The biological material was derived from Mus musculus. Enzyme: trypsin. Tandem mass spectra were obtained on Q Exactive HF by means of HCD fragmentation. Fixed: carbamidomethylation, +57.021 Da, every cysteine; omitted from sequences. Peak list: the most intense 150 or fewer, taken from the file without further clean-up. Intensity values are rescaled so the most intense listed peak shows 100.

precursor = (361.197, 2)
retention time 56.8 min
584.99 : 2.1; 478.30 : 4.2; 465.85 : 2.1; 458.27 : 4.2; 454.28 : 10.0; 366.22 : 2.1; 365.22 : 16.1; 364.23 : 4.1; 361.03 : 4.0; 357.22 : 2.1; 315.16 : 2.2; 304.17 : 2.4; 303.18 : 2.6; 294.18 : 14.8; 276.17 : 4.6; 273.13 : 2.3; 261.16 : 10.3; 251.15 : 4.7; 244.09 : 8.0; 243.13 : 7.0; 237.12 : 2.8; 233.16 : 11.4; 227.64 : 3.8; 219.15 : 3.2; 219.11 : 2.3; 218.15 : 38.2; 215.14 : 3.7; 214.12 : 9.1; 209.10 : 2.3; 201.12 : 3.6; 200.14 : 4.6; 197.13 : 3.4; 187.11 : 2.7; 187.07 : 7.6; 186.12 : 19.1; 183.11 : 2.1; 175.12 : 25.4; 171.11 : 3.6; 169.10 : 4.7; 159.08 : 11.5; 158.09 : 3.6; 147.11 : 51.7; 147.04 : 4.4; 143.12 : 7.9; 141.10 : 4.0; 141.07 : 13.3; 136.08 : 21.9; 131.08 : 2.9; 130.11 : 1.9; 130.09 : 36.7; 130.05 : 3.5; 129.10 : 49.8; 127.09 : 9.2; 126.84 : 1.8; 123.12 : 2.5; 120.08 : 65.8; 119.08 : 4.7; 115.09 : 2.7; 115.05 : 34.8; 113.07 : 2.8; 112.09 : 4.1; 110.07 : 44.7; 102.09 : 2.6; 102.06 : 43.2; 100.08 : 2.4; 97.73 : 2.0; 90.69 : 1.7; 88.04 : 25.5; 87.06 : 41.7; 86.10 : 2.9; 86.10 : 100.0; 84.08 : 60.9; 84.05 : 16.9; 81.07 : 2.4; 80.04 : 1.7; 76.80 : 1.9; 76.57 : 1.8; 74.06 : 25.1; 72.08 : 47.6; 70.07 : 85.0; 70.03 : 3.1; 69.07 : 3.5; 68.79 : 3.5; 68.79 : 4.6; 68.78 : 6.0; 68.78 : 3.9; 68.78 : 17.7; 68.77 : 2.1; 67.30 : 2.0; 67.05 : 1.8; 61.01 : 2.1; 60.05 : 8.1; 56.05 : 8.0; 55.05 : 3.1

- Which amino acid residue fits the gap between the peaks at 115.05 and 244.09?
  The spacing of 129.04 matches glutamate (E), whose residue mass is 129.04.

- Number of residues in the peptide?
  The peptide has 7 residues.

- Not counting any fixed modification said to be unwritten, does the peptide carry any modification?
  Modifications to report: none.

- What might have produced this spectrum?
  {"GGELFAK": "90%"}

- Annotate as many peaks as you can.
  y1	147.11
y2	218.15
y3	365.22
y4	478.30
b2	115.05
b3	244.09
y1-H2O	129.10
y1-NH3	130.09
y2-H2O	200.14
y2-NH3	201.12
a2	87.06
imm. E-H2O	84.05
imm. K-NH3	84.08
imm. L/I	86.10
imm. E	102.06
imm. F	120.08
y1-H2O iso1	130.11
y2 iso1	219.15
y3 iso1	366.22

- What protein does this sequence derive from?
  Synaptopodin 2-like protein (Synpo2l, Q8BWB1), residues 755 to 761.

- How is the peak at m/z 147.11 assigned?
  The peak at m/z 147.11 comes from y1, that is, the last residue (K), charge 1+.

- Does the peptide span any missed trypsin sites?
  No, none.

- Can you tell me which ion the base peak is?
  m/z 86.10 is identified as imm. L/I, representing the immonium ion of leucine or isoleucine.